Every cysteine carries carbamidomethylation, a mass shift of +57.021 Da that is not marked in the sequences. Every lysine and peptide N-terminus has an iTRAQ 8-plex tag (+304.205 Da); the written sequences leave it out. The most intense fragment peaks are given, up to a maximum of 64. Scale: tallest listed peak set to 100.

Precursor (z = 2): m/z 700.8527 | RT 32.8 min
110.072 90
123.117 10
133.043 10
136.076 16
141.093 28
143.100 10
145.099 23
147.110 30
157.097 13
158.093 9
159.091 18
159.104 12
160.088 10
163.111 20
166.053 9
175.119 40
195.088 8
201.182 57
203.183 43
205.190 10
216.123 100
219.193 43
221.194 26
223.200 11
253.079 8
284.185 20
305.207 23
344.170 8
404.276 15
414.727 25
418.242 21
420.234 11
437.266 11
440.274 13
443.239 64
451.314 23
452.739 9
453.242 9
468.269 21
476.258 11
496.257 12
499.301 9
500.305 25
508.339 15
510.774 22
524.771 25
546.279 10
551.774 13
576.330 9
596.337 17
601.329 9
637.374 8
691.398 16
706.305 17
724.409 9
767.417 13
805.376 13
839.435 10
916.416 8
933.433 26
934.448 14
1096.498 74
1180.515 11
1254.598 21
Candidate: YQVCGGAWR
Confidence: very high
Theoretical neutral mass: 1399.6974 Da | Matched intensity: 17% | Cleavages seen: 5 of 8 | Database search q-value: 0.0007 | From protein: Uncharacterized protein (C7M84_013623, A0A423SVJ0) | Residues: 107-115 | Specificity: one end was not made by the enzyme | Stretches of unproven order: G5-W8
Matched peaks:
110.072 90 n/a
123.117 10 n/a
133.043 10 imm C(cam)
136.076 16 imm Y
141.093 28 n/a
143.100 10 n/a
145.099 23 n/a
147.110 30 n/a
157.097 13 n/a
158.093 9 y1-17
159.091 18 imm W
159.104 12 n/a
160.088 10 n/a
163.111 20 n/a
166.053 9 n/a
175.119 40 y1
195.088 8 n/a
201.182 57 n/a
203.183 43 n/a
205.190 10 n/a
216.123 100 n/a
219.193 43 n/a
221.194 26 n/a
223.200 11 n/a
253.079 8 n/a
284.185 20 n/a
305.207 23 n/a
344.170 8 y2-17
404.276 15 n/a
414.727 25 n/a
418.242 21 n/a
420.234 11 n/a
437.266 11 n/a
440.274 13 a1
443.239 64 n/a
451.314 23 n/a
452.739 9 n/a
453.242 9 n/a
468.269 21 b1
476.258 11 n/a
496.257 12 n/a
499.301 9 n/a
500.305 25 n/a
508.339 15 n/a
510.774 22 n/a
524.771 25 n/a
546.279 10 y5
551.774 13 n/a
576.330 9 n/a
596.337 17 b2
601.329 9 n/a
637.374 8 n/a
691.398 16 n/a
706.305 17 y6
724.409 9 n/a
767.417 13 n/a
805.376 13 y7
839.435 10 n/a
916.416 8 y8-17
933.433 26 y8
934.448 14 n/a
1096.498 74 n/a
1180.515 11 n/a
1254.598 21 n/a

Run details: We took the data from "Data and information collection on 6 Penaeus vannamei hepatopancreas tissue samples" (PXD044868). Source species: Penaeus vannamei. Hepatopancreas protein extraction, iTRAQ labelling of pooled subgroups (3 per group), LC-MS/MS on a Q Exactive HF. Sample conditions: material: hepatopancreas; treatment: white spot syndrome virus infection; time: 12 h post infection. The proteins had been digested by trypsin. Which instrument? Q Exactive HF.